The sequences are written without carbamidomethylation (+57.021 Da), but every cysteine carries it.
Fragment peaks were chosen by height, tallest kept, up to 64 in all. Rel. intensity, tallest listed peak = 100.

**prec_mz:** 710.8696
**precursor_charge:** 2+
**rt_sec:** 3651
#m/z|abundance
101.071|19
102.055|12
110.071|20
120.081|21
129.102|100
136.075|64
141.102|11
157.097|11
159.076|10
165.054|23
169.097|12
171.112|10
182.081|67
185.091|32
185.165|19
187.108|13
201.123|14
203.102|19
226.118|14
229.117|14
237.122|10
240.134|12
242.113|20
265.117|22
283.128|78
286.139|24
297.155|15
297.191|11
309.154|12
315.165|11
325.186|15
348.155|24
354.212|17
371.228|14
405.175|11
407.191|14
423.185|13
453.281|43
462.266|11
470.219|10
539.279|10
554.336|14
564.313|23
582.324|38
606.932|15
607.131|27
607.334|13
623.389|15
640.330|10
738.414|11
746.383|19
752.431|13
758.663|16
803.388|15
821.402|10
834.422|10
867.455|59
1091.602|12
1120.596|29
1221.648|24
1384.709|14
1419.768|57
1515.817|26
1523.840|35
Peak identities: 182.081 y1 +Y, 283.128 y2 +T, 315.165 b3 +[+42.0106]-SKG, 582.324 b6 +PAV, 752.431 b8 +GI, 867.455 b9 +D, 265.117 y2-H2O, 423.185 y4-H2O, 821.402 y8-H2O, 240.134 b2-H2O, 297.155 b3-H2O, 564.313 b6-H2O, 1120.596 b12-H2O, 1221.648 b13-H2O, 102.055 a1, 226.118 int GPA, 286.139 int GID, 325.186 int GPAV, 354.212 int KGPA, 136.075 imm Y
Rank 1: [+42.0106]-SKGPAVGIDLGTTY - 90%
Mass error: +0.1 ppm | Explained intensity: 40% | Bonds covered: 6 of 13 | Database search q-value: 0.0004 | Neutral mass: 1419.725 Da

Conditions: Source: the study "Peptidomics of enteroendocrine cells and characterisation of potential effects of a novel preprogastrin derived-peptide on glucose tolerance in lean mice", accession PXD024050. Sample source (organism): Mus musculus. The peptides were not produced by a protease digestion step. Instrument used: Q Exactive.